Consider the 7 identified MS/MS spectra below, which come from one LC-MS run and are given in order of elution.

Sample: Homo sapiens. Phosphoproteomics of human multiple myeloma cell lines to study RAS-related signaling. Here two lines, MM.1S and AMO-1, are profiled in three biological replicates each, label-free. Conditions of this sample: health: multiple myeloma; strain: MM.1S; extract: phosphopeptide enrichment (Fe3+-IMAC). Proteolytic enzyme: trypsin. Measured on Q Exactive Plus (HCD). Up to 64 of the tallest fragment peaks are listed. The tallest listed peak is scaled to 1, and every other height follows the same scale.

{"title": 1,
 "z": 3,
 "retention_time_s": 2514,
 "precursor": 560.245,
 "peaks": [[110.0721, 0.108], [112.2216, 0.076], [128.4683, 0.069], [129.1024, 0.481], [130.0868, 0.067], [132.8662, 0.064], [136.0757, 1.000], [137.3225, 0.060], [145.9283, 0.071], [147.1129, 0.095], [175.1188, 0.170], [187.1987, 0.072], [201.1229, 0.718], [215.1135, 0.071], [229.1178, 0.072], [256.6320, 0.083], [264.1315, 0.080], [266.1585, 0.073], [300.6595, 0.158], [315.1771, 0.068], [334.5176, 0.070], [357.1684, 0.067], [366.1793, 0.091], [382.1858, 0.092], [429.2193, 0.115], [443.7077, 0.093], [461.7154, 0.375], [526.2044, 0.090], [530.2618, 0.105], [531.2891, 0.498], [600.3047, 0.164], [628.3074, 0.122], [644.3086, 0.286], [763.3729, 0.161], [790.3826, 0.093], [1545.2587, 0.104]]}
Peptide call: RSNATNSSYS[Phospho]PTTGR - firm, 99%
Explained peaks: Y immonium = 136.0757, y1 = 175.1188, b4^2+ = 215.1135, b5-H2O^2+ = 256.6320, y6-H3PO4^2+ = 300.6595, y3-H2O = 315.1771, b7-H2O^2+ = 357.1684, b7^2+ = 366.1793, y7-H3PO4^2+ = 382.1858, b4 = 429.2193, b5 = 530.2618, y5 = 531.2891, y6-H3PO4 = 600.3047, b6 = 644.3086, y7-H3PO4 = 763.3729

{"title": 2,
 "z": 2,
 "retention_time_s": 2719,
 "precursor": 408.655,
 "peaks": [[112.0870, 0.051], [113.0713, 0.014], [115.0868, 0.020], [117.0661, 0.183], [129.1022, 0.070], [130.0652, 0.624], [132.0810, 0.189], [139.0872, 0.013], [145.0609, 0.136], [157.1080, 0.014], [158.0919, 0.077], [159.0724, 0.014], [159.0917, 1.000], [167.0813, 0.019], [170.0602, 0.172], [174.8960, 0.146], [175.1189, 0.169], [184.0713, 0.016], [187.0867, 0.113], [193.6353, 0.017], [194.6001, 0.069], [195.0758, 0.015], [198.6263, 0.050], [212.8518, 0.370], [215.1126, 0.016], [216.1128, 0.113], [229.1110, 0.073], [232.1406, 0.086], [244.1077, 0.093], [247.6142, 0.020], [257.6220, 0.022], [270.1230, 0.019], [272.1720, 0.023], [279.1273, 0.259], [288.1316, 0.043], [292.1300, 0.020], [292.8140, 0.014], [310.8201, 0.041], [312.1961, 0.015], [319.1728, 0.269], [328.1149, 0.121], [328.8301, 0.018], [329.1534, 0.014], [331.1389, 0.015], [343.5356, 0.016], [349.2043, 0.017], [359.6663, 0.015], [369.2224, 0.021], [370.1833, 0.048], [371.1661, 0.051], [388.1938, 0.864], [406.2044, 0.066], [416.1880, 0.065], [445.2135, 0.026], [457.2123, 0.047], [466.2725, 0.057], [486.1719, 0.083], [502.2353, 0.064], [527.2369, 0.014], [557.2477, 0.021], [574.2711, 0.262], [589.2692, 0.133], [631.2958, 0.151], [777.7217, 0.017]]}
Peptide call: SGWS[Phospho]SGR - firm, 98%
Explained peaks: R-NH3 immonium = 112.0870, a2 = 117.0661, b2 = 145.0609, y1-H2O = 157.1080, y1-NH3 = 158.0919, W immonium = 159.0917, y1 = 175.1189, y4-H3PO4^2+ = 194.6001, y2-NH3 = 215.1126, int GW-CO = 216.1128, y2 = 232.1406, int GW = 244.1077, y3 = 319.1728, y5-NH3^2+ = 328.1149, b3 = 331.1389, precursor-H3PO4^2+ = 359.6663, y4-H3PO4 = 388.1938, y4 = 486.1719, y5-H3PO4 = 574.2711, y6-H3PO4 = 631.2958

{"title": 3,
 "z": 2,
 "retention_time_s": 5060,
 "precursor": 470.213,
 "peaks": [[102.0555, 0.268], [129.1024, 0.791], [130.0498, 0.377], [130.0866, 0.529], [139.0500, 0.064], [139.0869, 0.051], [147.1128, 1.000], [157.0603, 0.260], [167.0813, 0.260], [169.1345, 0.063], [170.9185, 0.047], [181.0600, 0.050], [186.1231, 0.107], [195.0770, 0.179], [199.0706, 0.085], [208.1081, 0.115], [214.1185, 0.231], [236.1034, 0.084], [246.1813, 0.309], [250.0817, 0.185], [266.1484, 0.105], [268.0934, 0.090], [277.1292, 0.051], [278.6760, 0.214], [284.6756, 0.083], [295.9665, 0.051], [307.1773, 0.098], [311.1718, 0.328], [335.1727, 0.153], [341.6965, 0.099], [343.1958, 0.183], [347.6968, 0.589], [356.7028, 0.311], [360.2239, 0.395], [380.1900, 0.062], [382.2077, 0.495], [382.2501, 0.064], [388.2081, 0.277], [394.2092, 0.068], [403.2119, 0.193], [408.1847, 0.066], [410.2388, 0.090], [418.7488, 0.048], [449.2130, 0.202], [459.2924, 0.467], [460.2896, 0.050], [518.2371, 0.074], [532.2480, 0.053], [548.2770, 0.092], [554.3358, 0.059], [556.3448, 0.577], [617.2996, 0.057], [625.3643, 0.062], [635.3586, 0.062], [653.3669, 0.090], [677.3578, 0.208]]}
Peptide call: [Acetyl]-SSS[Phospho]PVNVK - good, 85%; [Acetyl]-SS[Phospho]SPVNVK - speculative, 10%
Explained peaks (first sequence): a1 = 102.0555, y1-H2O = 129.1024, b1 = 130.0498, y1-NH3 = 130.0866, y1 = 147.1128, int VN-CO = 186.1231, b2-H2O = 199.0706, int VN = 214.1185, y2 = 246.1813, y5^2+ = 278.6760, int PVN = 311.1718, y3-NH3 = 343.1958, y7-H3PO4^2+ = 356.7028, y3 = 360.2239, int PVNV = 410.2388, y4 = 459.2924, y5 = 556.3448, y6-H3PO4 = 625.3643

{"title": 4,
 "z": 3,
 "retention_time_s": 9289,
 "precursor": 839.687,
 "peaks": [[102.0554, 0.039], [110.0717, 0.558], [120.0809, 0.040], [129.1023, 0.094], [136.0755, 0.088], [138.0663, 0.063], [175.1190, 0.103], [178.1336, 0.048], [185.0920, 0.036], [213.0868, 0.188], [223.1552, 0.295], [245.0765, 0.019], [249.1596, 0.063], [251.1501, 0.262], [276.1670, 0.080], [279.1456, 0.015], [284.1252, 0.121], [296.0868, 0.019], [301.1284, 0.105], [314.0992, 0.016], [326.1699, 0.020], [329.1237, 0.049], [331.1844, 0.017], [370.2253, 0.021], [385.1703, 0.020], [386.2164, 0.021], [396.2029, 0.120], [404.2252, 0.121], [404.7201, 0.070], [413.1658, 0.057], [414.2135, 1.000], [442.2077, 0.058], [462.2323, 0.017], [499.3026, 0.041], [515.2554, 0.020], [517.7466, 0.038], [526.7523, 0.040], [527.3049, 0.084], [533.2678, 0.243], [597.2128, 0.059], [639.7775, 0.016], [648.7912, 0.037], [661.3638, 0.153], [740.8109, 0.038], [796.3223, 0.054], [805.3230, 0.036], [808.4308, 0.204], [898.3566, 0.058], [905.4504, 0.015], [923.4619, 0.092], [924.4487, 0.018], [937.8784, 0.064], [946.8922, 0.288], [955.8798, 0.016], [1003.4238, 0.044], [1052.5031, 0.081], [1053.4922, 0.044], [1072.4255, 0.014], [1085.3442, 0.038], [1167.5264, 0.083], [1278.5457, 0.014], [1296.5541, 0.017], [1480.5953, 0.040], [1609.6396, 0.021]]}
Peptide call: IYHLPDAES[Phospho]DEDEDFKEQTR - firm, 99%
Explained peaks: E immonium = 102.0554, H immonium = 110.0717, F immonium = 120.0809, Y immonium = 136.0755, y1 = 175.1190, int PD-CO = 185.0920, int PD = 213.0868, int HL-CO = 223.1552, int DE = 245.0765, a2 = 249.1596, int HL = 251.1501, y2 = 276.1670, int PDA = 284.1252, int YH = 301.1284, int LPD = 326.1699, y5^2+ = 331.1844, a3 = 386.2164, b3-H2O = 396.2029, y3 = 404.2252, y6^2+ = 404.7201, int PDAE = 413.1658, b3 = 414.2135, y7^2+ = 462.2323, y4-H2O = 515.2554, y8-H2O^2+ = 517.7466, y8^2+ = 526.7523, y4 = 533.2678, y10-H2O^2+ = 639.7775, y10^2+ = 648.7912, y5 = 661.3638, y12-H3PO4^2+ = 740.8109, y6 = 808.4308, y7-H2O = 905.4504, y7 = 923.4619, y16-H3PO4^2+ = 946.8922, y8 = 1052.5031, y9 = 1167.5264

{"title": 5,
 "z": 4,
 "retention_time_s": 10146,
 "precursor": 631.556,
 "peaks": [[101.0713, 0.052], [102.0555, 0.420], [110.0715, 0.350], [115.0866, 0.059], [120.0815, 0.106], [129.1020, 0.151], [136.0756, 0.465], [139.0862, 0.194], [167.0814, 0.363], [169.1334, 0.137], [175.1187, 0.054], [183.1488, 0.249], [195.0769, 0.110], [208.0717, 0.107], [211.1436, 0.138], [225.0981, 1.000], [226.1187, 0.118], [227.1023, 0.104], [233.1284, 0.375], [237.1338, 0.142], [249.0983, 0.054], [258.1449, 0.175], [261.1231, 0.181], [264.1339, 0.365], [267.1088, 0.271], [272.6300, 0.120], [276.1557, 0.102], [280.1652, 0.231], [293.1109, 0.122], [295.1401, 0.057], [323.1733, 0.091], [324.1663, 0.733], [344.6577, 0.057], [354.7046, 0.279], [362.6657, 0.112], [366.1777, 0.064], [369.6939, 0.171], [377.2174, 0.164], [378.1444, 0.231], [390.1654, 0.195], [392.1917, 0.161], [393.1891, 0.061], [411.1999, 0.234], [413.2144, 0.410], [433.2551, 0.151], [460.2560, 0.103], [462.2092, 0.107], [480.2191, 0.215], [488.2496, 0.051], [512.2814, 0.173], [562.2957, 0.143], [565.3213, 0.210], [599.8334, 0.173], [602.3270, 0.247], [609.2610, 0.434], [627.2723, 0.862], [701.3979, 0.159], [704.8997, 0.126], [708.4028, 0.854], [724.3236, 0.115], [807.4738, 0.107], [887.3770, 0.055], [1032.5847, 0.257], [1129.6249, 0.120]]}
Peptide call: SHVSSEPYEPIS[Phospho]PPQVPVVHEK selected as M+1 - good, 90%
Explained peaks: Q immonium = 101.0713, E immonium = 102.0555, H immonium = 110.0715, y1-H2O = 129.1020, Y immonium = 136.0756, int PI-CO = 183.1488, int PI = 211.1436, b2 = 225.0981, int PQ = 226.1187, int EP = 227.1023, int PY-CO = 233.1284, int HV = 237.1338, int HE-H2O = 249.0983, y2-H2O = 258.1449, int PY = 261.1231, int HE = 267.1088, y2 = 276.1557, int YE = 293.1109, int PPQ = 323.1733, b3 = 324.1663, y6^2+ = 354.7046, b7^2+ = 362.6657, int VHE = 366.1777, y10^3+ = 377.2174, int PIS[Phospho] = 378.1444, int EPY = 390.1654, b4-H2O = 393.1891, b4 = 411.1999, y3 = 413.2144, int PVVH = 433.2551, b5-H2O = 480.2191, y4 = 512.2814, int PVVHE = 562.2957, y10^2+ = 565.3213, y11-H3PO4^2+ = 599.8334, b6-H2O = 609.2610, b6 = 627.2723, y13-H3PO4^2+ = 704.8997, y6 = 708.4028, b7 = 724.3236, y7 = 807.4738, y9 = 1032.5847, y10 = 1129.6249

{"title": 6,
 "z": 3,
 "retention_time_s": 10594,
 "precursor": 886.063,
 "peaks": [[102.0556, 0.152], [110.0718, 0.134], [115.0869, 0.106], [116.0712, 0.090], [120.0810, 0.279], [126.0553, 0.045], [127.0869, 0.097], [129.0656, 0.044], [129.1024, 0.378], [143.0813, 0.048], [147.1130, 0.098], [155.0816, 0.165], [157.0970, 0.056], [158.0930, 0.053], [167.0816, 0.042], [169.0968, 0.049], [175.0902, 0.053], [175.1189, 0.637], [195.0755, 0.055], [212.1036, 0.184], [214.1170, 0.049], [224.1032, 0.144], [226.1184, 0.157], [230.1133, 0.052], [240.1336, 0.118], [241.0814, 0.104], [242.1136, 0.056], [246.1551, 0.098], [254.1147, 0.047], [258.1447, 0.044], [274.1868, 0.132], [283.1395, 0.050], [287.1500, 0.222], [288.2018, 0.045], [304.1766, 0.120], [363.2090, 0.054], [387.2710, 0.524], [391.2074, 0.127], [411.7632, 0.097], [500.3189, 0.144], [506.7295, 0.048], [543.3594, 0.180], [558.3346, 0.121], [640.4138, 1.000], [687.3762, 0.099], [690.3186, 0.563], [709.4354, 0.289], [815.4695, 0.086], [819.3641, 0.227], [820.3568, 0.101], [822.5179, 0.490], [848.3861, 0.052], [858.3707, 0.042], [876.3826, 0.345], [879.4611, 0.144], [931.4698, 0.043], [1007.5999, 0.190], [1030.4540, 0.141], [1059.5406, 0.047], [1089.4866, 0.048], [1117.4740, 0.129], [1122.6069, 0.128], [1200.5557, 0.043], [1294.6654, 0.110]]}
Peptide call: FRSPSDEGPGSM[Oxidation]GDDGQLS[Phospho]PGVLVR - firm, 99%
Explained peaks: E immonium = 102.0556, F immonium = 120.0810, int GP-CO = 127.0869, int GV-CO = 129.1024, int GP = 155.0816, int GV = 157.0970, y1-NH3 = 158.0930, y1 = 175.1189, int GPG = 212.1036, int PGS-H2O = 224.1032, int PGS = 242.1136, y2 = 274.1868, b2-NH3 = 287.1500, b2 = 304.1766, a3 = 363.2090, y3 = 387.2710, b3 = 391.2074, y8-H3PO4^2+ = 411.7632, b10-H2O^2+ = 506.7295, y5 = 543.3594, y6 = 640.4138, b6 = 690.3186, y7-H3PO4 = 709.4354, b7 = 819.3641, y8-H3PO4 = 822.5179, a8 = 848.3861, b8-H2O = 858.3707, b8 = 876.3826, y10-H3PO4 = 1007.5999, b10 = 1030.4540, y13-H3PO4 = 1294.6654

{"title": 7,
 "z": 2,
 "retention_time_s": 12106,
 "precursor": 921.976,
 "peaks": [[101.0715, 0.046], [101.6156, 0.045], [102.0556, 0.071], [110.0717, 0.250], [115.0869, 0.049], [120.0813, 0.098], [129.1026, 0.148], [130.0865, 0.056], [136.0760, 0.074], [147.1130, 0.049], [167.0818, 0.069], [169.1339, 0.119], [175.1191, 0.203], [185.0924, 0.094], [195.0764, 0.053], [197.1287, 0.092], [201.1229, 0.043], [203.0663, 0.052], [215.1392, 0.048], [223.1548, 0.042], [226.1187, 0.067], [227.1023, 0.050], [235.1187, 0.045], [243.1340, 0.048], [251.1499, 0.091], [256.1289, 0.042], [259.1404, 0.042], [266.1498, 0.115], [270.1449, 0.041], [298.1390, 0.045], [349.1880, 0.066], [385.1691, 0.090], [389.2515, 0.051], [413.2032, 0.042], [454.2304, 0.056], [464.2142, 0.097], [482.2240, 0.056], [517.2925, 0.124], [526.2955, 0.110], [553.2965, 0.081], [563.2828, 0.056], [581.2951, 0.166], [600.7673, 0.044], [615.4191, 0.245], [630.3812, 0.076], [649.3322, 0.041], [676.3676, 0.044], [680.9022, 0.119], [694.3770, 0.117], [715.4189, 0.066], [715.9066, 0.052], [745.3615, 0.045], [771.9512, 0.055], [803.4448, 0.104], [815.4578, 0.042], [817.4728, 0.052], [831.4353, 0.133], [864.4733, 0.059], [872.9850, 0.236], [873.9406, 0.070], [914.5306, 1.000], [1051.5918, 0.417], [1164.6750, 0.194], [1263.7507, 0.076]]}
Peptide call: DSLS[Phospho]PVLHPSDLILTR - firm, 99%
Explained peaks: H immonium = 110.0717, int PS-H2O = 167.0818, int PV-CO = 169.1339, y1 = 175.1191, int PS = 185.0924, int PV = 197.1287, int SL = 201.1229, b2 = 203.0663, int LT = 215.1392, int LH-CO = 223.1548, int HP = 235.1187, int LH = 251.1499, y2-NH3 = 259.1404, b3-H2O = 298.1390, b4-H3PO4 = 385.1691, y3 = 389.2515, int PSDL = 413.2032, b5-H3PO4 = 482.2240, y9-H2O^2+ = 517.2925, y9^2+ = 526.2955, b6-H3PO4 = 581.2951, y5 = 615.4191, y12^2+ = 680.9022, b7-H3PO4 = 694.3770, y13-H3PO4^2+ = 715.4189, y14-H3PO4^2+ = 771.9512, y7 = 817.4728, b8-H3PO4 = 831.4353, precursor-H3PO4^2+ = 872.9850, y8 = 914.5306, y9 = 1051.5918, y10 = 1164.6750, y11 = 1263.7507